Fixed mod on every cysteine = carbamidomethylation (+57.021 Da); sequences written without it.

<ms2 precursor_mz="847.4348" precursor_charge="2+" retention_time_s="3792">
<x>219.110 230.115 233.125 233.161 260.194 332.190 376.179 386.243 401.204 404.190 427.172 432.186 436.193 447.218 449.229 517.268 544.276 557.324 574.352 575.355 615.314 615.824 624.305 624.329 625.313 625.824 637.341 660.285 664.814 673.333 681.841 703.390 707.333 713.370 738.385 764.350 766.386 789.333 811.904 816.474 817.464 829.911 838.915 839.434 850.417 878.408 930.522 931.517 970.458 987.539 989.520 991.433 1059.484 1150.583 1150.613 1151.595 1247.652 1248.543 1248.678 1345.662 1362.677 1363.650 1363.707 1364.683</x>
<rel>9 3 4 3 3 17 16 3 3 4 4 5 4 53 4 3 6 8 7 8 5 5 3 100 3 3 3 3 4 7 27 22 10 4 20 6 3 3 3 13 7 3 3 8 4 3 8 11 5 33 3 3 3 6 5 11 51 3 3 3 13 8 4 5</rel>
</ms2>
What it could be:
  AFLDPYGNLEQSVLK (confidence 0.99)
Calculated mass: 1692.8723 Da | Precursor mass error: -10.2 ppm | Intensity explained: 72% | Bonds covered: 11 of 14 | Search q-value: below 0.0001 | Neutral mass: 1692.855 Da | Order taken from the database: Q11-V13, L14-K15
Fragment assignments: 260.19 = y2+ +LK | 574.35 = y5+ +QSV | 703.39 = y6+ +E | 816.47 = y7+ +L | 930.52 = y8+ +N | 987.54 = y9+ +G | 1150.61 = y10+ +Y | 1247.65 = y11+ +P | 624.33 = y11++ | 1362.68 = y12+ +D | 681.84 = y12++ | 738.39 = y13++ +L | 811.90 = y14++ +F | 219.11 = b2+ +AF | 332.19 = b3+ +L | 447.22 = b4+ +D | 544.28 = b5+ +P | 707.33 = b6+ +Y | 764.35 = b7+ +G | 878.41 = b8+ +N | 557.32 = y5-NH3+ | 615.31 = y11-H2O++ | 615.82 = y11-NH3++ | 1345.66 = y12-NH3+ | 673.33 = y12-NH3++ | 838.92 = precursor-NH3++ | 432.19 = internal PYGN

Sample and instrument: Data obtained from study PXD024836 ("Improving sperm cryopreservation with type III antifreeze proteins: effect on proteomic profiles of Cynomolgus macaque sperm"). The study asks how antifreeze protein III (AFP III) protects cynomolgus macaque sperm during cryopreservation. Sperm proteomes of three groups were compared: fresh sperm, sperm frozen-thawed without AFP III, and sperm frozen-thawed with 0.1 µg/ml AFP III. Recorded for this sample: organism: Macaca fascicularis; material: sperm. Protease: trypsin. The data come from timsTOF Pro.